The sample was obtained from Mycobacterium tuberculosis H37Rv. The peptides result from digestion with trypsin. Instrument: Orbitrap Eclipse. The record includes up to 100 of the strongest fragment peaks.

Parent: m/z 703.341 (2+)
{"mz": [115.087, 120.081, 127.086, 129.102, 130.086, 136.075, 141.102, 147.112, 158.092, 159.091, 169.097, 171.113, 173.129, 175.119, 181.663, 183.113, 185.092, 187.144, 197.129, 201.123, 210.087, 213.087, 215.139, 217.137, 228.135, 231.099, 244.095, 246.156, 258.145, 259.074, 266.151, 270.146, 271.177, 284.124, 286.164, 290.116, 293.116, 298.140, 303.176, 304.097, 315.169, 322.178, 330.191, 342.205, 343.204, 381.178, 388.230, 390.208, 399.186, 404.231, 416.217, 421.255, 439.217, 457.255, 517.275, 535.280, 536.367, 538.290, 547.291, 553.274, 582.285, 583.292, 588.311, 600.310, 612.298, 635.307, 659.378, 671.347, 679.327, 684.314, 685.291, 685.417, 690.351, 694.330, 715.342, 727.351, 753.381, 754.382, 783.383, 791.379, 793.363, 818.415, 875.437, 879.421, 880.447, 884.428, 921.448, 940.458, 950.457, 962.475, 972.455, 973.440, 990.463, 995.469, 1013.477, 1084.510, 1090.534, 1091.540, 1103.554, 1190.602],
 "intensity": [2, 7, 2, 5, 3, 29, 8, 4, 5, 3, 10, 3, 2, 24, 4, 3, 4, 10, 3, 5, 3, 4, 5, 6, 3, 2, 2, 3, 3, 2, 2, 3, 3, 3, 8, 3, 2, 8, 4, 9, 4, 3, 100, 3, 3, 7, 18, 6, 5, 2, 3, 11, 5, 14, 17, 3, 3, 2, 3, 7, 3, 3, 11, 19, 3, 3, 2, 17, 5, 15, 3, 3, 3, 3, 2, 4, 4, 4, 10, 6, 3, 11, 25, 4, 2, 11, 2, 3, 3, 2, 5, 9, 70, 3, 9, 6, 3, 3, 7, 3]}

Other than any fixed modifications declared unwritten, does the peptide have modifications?
Yes, this peptide has cyclisation to pyroglutamate on the N-terminus.

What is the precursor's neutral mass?
The expression (m/z − 1.00728) × 2 evaluates to 1404.667 Da.

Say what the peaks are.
[(175.119, "y1 +R"), (303.176, "y3 +AG"), (390.208, "y4 +S"), (553.274, "y5 +Y"), (684.314, "y6 +M"), (783.383, "y7 +V"), (884.428, "y8 +T"), (1013.477, "y9 +E"), (1084.510, "y10 +A"), (322.178, "b3 +(-17.03)-QIP"), (158.092, "y1-NH3"), (995.469, "y9-H2O"), (582.285, "y11-H2O^2"), (197.129, "a2"), (694.330, "prec-H2O^2"), (136.075, "imm. Y")]

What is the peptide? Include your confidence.
(-17.03)-QIPAETVMYSAGR [almost certain, 98%]

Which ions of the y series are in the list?
y1, y3, y4, y5, y6, y7, y8, y9 and y10.

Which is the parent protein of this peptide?
Probable soluble pyridine nucleotide transhydrogenase (sthA, P9WHH5), residues 258 to 270.